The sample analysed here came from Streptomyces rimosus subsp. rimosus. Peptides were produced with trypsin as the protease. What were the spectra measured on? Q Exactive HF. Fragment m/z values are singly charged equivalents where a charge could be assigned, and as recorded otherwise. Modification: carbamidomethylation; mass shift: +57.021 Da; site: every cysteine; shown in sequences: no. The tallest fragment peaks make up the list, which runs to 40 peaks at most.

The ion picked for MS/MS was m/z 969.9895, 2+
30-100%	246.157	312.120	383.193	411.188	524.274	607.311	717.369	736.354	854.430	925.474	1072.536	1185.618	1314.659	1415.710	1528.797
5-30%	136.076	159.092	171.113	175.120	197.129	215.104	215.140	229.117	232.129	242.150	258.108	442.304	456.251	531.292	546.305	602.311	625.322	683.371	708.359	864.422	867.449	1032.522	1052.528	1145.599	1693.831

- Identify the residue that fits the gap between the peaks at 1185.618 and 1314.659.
  Observed difference: 129.041. Matching residue: glutamate (E). Residue mass: 129.043.

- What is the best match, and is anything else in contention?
  [Gln->pyro-Glu]-QAEVLTELFAHWGLDAR, almost certain, 99%

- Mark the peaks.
  159.092  immonium W
171.113  int. GL
175.120  y1
197.129  int. LT-H2O
215.140  int. LT
229.117  int. EV
246.157  y2
312.120  b3
383.193  a4
411.188  b4
524.274  b5
531.292  y5
607.311  b6-H2O
625.322  b6
708.359  y12++
717.369  y6
736.354  b7-H2O
854.430  y7
867.449  b8
925.474  y8
1072.536  y9
1185.618  y10
1314.659  y11
1415.710  y12
1528.797  y13
1693.831  b15